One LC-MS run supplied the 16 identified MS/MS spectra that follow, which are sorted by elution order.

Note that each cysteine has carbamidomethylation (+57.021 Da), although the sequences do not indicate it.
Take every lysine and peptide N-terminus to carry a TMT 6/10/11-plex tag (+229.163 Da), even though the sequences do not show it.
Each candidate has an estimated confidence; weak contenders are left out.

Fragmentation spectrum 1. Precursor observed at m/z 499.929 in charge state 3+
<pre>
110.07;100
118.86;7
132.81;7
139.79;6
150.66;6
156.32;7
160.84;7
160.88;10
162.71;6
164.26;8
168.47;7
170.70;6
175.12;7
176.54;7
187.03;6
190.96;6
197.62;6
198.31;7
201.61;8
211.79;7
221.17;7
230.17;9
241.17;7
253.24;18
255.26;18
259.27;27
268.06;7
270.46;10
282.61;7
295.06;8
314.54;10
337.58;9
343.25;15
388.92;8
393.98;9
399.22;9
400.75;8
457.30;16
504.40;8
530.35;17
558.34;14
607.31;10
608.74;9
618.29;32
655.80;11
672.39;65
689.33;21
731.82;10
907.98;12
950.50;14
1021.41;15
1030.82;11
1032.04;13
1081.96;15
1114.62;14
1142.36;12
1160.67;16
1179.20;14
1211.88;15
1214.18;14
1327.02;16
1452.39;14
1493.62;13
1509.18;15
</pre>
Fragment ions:
- y1, 175.12
- y5, 618.29
- y6, 689.33
- b1, 343.25
- b2, 457.30
- b3, 558.34
- b4, 672.39
- a3, 530.35
- H immonium, 110.07
- cleaved tag, 230.17
Proposed peptides:
#1 INTNHANNQSR, probability 99%
Calculated monoisotopic mass: 1496.7647 Da; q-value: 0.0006; Neutral mass: 1496.765 Da

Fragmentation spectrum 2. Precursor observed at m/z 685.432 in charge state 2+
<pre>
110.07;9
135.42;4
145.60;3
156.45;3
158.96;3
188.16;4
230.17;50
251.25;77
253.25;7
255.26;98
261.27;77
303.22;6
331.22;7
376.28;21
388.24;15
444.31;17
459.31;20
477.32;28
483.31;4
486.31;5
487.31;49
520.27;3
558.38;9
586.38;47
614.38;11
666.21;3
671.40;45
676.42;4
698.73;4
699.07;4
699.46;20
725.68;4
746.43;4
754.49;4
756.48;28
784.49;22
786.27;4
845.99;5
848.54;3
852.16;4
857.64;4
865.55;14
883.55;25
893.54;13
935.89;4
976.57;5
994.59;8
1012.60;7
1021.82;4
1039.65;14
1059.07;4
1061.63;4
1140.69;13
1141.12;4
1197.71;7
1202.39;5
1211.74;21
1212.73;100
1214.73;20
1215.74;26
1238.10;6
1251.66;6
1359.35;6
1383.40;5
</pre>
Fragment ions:
- y1, 376.28
- y2, 477.32
- y3, 614.38
- y4, 671.40
- y5, 784.49
- y6, 883.55
- y8, 1039.65
- b1, 331.22
- b2, 388.24
- b3, 487.31
- b4, 586.38
- b5, 699.46
- b6, 756.48
- b7, 893.54
- b8, 994.59
- y6-H2O, 865.55
- a1, 303.22
- a3, 459.31
- a4, 558.38
- p-H2O²⁺, 676.42
- H immonium, 110.07
- cleaved tag, 230.17
Proposed peptides:
#1 TGVVIGHTK, probability 99%
Calculated monoisotopic mass: 1368.8495 Da; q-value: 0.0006; Neutral mass: 1368.849 Da

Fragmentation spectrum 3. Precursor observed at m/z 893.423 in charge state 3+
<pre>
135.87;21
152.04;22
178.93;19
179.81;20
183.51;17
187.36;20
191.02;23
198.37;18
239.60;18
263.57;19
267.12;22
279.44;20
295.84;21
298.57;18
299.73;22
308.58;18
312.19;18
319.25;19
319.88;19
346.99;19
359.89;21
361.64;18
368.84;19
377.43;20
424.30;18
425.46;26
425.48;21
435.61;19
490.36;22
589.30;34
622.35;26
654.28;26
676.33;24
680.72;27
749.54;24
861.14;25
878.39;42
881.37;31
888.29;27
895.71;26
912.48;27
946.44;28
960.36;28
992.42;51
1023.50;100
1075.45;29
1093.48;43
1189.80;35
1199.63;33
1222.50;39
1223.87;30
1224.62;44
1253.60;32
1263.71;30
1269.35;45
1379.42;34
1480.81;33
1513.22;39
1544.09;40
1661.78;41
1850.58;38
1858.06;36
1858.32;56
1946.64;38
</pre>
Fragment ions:
- y9, 1023.50
- b4, 589.30
- b5, 676.33
- b7, 878.39
- b9, 992.42
- b10, 1093.48
- b10-H2O, 1075.45
Proposed peptides:
#1 GCAASSDGGTQYASLGQHGQQNVR, probability 90%
Calculated monoisotopic mass: 2677.2466 Da; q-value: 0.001; Neutral mass: 2677.247 Da

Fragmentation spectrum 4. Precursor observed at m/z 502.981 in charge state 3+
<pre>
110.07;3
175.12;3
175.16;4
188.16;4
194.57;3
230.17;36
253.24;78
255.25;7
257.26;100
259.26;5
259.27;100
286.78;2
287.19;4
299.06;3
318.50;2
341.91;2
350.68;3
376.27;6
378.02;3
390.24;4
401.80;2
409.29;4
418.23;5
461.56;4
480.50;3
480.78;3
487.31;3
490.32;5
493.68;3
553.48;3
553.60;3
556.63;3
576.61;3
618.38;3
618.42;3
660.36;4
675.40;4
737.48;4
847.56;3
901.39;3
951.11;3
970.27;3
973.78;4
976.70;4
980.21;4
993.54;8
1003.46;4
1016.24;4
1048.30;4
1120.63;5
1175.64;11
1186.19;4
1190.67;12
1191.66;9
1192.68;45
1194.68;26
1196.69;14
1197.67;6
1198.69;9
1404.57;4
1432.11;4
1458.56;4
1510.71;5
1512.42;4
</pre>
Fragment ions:
- y1, 376.27
- y2, 490.32
- b1, 287.19
- b2, 418.23
- b4, 660.36
- a2, 390.24
- cleaved tag, 230.17
Proposed peptides:
#1 GMIEKNK, probability 90%
Calculated monoisotopic mass: 1505.9208 Da; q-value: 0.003; Neutral mass: 1505.921 Da

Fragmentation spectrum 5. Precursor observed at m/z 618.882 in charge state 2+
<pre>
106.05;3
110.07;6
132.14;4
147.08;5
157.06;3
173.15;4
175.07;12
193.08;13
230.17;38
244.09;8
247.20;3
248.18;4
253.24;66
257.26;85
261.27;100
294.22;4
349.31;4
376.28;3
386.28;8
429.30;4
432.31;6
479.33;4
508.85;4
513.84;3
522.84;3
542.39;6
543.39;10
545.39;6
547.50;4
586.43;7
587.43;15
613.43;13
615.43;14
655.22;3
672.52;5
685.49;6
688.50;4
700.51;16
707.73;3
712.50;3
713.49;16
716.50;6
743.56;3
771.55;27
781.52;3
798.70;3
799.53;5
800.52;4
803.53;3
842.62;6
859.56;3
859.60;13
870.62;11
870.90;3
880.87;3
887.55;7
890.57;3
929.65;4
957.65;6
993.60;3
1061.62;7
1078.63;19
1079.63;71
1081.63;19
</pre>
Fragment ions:
- y1, 106.05
- y2, 193.08
- b1, 587.43
- b2, 700.51
- b3, 771.55
- b4, 870.62
- b5, 957.65
- b5²⁺, 479.33
- b6²⁺, 522.84
- y2-H2O, 175.07
- b6-H2O²⁺, 513.84
- a2, 672.52
- a3, 743.56
- a4, 842.62
- a5, 929.65
- cleaved tag, 230.17
Proposed peptides:
#1 KLAVSSSS, probability 99%
Calculated monoisotopic mass: 1235.7491 Da; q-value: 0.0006; Neutral mass: 1235.749 Da

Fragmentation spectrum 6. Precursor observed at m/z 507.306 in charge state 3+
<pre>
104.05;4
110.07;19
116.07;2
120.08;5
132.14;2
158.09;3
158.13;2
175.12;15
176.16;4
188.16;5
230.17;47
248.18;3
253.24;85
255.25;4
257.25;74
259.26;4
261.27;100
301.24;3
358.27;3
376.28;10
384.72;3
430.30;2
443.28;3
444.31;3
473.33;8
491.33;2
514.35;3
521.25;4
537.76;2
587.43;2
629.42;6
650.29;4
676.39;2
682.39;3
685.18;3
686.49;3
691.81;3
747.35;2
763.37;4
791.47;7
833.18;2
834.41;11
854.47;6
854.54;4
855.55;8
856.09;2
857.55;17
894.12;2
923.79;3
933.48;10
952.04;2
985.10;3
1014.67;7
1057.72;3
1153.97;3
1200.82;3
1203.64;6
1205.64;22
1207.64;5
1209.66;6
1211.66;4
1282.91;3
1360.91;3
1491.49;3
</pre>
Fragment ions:
- y1, 175.12
- y4, 521.25
- y5, 650.29
- y6, 763.37
- y7, 834.41
- y8, 933.48
- b1, 587.43
- b2, 686.49
- y1-NH3, 158.09
- b5-H2O²⁺, 491.33
- M immonium, 104.05
- cleaved tag, 230.17
Proposed peptides:
#1 KVALEQSMR, probability 90%
Calculated monoisotopic mass: 1518.8958 Da; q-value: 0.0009; Neutral mass: 1518.896 Da

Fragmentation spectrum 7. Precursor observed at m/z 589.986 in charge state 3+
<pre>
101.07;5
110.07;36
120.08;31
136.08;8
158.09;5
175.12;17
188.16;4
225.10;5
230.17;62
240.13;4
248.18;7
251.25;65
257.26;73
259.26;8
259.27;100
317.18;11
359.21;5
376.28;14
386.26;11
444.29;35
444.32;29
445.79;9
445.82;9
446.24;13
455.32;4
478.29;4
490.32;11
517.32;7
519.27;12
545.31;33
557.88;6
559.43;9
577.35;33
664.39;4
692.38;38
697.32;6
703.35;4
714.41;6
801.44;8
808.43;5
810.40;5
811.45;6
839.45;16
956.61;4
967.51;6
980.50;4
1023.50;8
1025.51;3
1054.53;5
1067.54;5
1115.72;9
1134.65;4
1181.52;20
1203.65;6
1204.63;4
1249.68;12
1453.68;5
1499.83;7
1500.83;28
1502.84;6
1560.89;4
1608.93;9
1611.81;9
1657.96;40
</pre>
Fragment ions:
- y1, 175.12
- y4, 519.27
- y10, 1181.52
- b6, 1134.65
- b7, 1249.68
- y1-NH3, 158.09
- a1, 559.43
- Y immonium, 136.08
- cleaved tag, 230.17
Proposed peptides:
#1 KPEYSADSWAR, probability 90%
Calculated monoisotopic mass: 1766.9357 Da; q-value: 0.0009; Neutral mass: 1766.936 Da

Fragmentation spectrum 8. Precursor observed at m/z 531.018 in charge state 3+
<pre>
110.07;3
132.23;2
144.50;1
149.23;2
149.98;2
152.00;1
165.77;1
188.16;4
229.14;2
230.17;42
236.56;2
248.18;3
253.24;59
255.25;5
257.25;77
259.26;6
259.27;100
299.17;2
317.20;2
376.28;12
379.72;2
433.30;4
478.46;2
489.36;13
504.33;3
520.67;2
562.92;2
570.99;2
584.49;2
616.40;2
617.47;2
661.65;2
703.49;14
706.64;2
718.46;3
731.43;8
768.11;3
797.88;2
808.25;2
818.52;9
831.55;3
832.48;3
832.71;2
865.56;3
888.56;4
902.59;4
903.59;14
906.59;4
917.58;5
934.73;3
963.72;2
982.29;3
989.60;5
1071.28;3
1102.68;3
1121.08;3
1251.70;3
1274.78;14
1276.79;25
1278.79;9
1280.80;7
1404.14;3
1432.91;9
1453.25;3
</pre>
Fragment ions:
- y1, 376.28
- y2, 489.36
- y4, 703.49
- y5, 818.52
- y6, 917.58
- b1, 317.20
- b4, 888.56
- b5, 989.60
- b6, 1102.68
- cleaved tag, 230.17
Proposed peptides:
#1 SKVDTILK, probability 90%
Calculated monoisotopic mass: 1590.0325 Da; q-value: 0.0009; Neutral mass: 1590.032 Da

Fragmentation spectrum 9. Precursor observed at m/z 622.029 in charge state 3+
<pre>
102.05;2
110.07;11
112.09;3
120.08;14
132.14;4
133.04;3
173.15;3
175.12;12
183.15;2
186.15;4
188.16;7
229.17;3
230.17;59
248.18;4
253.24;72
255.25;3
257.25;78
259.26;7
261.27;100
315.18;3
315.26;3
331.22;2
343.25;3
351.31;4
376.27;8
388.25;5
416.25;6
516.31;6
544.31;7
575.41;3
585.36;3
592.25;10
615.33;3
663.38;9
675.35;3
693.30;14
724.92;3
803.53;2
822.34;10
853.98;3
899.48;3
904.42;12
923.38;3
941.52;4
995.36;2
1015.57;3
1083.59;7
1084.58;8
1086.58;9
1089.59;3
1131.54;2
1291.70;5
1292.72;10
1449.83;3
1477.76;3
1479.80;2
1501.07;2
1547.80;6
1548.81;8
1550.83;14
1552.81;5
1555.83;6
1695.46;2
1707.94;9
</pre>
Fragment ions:
- y1, 376.27
- y9²⁺, 724.92
- b1, 416.25
- b3, 544.31
- b4, 675.35
- b6, 904.42
- b8, 1131.54
- a1, 388.25
- a3, 516.31
- cleaved tag, 230.17
Proposed peptides:
#1 WGAMNDVQKK, probability 90%
Calculated monoisotopic mass: 1863.0645 Da; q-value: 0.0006; Neutral mass: 1863.065 Da

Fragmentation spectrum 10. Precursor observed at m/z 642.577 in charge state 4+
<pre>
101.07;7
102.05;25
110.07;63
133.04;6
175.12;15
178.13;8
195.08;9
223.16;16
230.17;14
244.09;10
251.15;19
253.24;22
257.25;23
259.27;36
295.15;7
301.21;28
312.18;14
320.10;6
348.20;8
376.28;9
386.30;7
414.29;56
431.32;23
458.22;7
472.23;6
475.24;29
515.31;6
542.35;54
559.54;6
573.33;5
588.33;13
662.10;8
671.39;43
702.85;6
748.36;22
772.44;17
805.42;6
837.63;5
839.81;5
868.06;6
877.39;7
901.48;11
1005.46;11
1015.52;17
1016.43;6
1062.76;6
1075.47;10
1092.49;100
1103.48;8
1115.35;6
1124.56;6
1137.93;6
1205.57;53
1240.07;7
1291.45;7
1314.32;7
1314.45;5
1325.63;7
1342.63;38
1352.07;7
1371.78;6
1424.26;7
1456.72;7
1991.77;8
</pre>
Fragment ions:
- y1, 175.12
- y2, 312.18
- y3, 475.24
- y4, 588.33
- y5, 748.36
- y6, 877.39
- y7, 1005.46
- y8, 1092.49
- y9, 1205.57
- y10, 1342.63
- b1, 301.21
- b2, 414.29
- b3, 542.35
- b4, 671.39
- b5, 772.44
- b6, 901.48
- b7, 1015.52
- y2-NH3, 295.15
- y3-NH3, 458.22
- y8-NH3, 1075.47
- a2, 386.30
- internal-LH-CO, 223.16
- internal-EN, 244.09
- internal-LH, 251.15
- internal-PLH, 348.20
- Q immonium, 101.07
- E immonium, 102.05
- H immonium, 110.07
- C(cam) immonium, 133.04
- cleaved tag, 230.17
Proposed peptides:
#1 ALQETENPLHISQECLYHR, probability 99%
Calculated monoisotopic mass: 2566.2801 Da; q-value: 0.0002; Neutral mass: 2566.279 Da

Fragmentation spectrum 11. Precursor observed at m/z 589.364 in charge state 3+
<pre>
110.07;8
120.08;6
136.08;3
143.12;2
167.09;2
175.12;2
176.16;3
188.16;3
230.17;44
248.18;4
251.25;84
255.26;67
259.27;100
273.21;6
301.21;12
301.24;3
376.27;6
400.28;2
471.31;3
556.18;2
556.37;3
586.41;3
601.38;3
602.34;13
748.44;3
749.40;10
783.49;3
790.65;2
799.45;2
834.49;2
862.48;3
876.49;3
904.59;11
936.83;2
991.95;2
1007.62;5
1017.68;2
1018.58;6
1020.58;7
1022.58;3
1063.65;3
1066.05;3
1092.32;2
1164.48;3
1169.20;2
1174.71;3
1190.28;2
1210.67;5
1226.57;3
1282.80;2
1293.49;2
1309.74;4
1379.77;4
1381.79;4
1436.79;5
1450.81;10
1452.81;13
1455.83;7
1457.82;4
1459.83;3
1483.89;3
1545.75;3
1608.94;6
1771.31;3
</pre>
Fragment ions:
- y1, 376.27
- y4, 904.59
- y5, 1017.68
- b1, 301.21
- b2, 400.28
- b4, 602.34
- b5, 749.40
- b6, 862.48
- a1, 273.21
- a6, 834.49
- F immonium, 120.08
- cleaved tag, 230.17
Proposed peptides:
#1 AVSDFLGNKK, probability 90%
Calculated monoisotopic mass: 1765.0707 Da; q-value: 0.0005; Neutral mass: 1765.070 Da

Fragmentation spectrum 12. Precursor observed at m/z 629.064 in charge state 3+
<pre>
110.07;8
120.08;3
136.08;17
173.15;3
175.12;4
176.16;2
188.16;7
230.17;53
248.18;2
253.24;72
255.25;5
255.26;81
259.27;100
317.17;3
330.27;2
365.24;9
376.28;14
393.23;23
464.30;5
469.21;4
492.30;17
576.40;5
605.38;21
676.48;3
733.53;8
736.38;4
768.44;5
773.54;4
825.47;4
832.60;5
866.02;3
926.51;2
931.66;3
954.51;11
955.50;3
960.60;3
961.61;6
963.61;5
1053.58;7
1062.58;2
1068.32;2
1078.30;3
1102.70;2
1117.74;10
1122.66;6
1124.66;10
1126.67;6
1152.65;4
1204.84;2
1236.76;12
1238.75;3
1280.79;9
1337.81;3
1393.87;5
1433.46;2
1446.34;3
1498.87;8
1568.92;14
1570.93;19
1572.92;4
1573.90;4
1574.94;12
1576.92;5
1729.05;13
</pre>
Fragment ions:
- y1, 376.28
- y2, 733.53
- y3, 832.60
- y4, 931.66
- y6, 1117.74
- y7, 1280.79
- y8, 1393.87
- b1, 393.23
- b2, 492.30
- b3, 605.38
- b4, 768.44
- b5, 825.47
- b6, 954.51
- b7, 1053.58
- b8, 1152.65
- a1, 365.24
- a2, 464.30
- a6, 926.51
- Y immonium, 136.08
- cleaved tag, 230.17
Proposed peptides:
#1 YVLYGEVVKK, probability 99%
Calculated monoisotopic mass: 1884.1693 Da; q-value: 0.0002; Neutral mass: 1884.170 Da

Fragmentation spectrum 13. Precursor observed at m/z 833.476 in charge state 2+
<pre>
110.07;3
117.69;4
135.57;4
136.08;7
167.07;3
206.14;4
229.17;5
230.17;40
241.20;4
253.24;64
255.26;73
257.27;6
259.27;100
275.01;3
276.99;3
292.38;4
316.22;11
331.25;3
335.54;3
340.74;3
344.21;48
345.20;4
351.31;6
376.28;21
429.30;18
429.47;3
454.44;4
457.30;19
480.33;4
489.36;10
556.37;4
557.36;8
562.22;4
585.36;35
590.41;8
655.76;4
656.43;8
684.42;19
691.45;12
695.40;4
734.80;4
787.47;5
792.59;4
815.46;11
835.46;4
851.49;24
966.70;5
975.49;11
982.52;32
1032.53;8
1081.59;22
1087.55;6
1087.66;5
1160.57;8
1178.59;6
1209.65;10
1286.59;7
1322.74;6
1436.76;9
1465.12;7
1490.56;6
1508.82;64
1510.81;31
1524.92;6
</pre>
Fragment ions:
- y1, 376.28
- y2, 489.36
- y3, 590.41
- y4, 691.45
- y5, 851.49
- y6, 982.52
- y7, 1081.59
- y8, 1209.65
- y9, 1322.74
- b1, 344.21
- b2, 457.30
- b3, 585.36
- b4, 684.42
- b5, 815.46
- b6, 975.49
- b8-NH3, 1160.57
- a1, 316.22
- a2, 429.30
- a3, 557.36
- a4, 656.43
- a5, 787.47
- cleaved tag, 230.17
Proposed peptides:
#1 NIQVMCTTLK, probability 99%
Calculated monoisotopic mass: 1664.9359 Da; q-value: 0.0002; Neutral mass: 1664.937 Da

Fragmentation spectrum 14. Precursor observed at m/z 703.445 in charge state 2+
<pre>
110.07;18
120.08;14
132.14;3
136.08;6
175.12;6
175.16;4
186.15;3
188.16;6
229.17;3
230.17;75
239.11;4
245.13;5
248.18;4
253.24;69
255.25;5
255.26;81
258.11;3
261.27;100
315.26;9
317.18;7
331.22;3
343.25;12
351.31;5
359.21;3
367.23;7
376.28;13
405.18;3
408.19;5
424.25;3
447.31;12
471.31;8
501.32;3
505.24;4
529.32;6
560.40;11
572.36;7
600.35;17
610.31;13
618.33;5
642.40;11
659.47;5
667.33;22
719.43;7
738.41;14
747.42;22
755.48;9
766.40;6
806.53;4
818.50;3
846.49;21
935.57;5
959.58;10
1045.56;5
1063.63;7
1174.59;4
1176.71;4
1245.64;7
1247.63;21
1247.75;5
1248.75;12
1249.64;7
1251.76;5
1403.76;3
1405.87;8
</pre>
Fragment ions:
- y1, 376.28
- y2, 447.31
- y3, 560.40
- y4, 659.47
- y5, 806.53
- y6, 935.57
- y7, 1063.63
- b1, 343.25
- b2, 471.31
- b3, 600.35
- b4, 747.42
- b5, 846.49
- b6, 959.58
- a1, 315.26
- a3, 572.36
- a4, 719.43
- a5, 818.50
- p, 1405.87
- internal-QEF, 405.18
- F immonium, 120.08
- cleaved tag, 230.17
Proposed peptides:
#1 LQEFVIAK, probability 99%
Calculated monoisotopic mass: 1404.8746 Da; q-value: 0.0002; Neutral mass: 1404.875 Da

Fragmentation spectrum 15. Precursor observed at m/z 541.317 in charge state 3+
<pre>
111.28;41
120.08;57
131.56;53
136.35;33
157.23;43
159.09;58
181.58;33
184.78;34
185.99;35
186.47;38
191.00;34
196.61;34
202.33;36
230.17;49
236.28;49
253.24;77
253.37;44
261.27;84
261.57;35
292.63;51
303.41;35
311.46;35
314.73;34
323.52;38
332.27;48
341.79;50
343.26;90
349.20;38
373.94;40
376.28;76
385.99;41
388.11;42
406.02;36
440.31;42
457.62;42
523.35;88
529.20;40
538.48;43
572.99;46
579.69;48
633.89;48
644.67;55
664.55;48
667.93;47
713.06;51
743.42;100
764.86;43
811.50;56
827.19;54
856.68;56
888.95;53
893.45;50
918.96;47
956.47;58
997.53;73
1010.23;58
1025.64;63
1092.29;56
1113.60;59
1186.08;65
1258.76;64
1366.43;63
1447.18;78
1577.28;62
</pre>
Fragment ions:
- y1, 376.28
- y2, 523.35
- b1, 343.26
- b2, 440.31
- b5, 743.42
- F immonium, 120.08
- W immonium, 159.09
- cleaved tag, 230.17
Proposed peptides:
#1 IPSTDAWVFK, probability 95%
Calculated monoisotopic mass: 1620.9281 Da; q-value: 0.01; Neutral mass: 1620.929 Da

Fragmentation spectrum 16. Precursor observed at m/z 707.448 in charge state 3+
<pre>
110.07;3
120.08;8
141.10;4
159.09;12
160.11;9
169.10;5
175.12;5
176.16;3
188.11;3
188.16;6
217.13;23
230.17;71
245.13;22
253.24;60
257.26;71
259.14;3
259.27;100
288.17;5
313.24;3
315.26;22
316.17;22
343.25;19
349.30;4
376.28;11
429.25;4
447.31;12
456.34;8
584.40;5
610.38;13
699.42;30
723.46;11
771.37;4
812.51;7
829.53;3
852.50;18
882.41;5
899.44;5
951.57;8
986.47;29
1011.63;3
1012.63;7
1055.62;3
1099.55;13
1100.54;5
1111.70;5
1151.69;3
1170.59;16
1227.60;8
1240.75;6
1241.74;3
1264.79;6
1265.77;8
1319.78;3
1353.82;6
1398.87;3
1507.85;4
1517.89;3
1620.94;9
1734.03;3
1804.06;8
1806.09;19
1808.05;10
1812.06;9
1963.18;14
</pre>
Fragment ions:
- y1, 376.28
- y2, 447.31
- y3, 610.38
- y4, 723.46
- y5, 852.50
- y6, 951.57
- b1, 343.25
- b2, 456.34
- b3, 584.40
- b4, 699.42
- b5, 812.51
- a1, 315.26
- cleaved tag, 230.17
Proposed peptides:
#1 ILQDLKVELYAK, probability 99%
Calculated monoisotopic mass: 2119.3225 Da; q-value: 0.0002; Neutral mass: 2119.322 Da

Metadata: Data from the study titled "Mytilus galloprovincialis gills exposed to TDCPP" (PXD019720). Sample source (organism): Mytilus galloprovincialis. Conditions of this sample: run type: fraction series; material: gills; mixed conditions: control, solvent control (acetone) and TDCPP 10 µg/L at 7 and 28 days; extract: high pH reversed-phase peptide fraction; fraction: fraction 7. Digestion enzyme: trypsin. Mass spectrometer: LTQ Orbitrap Elite.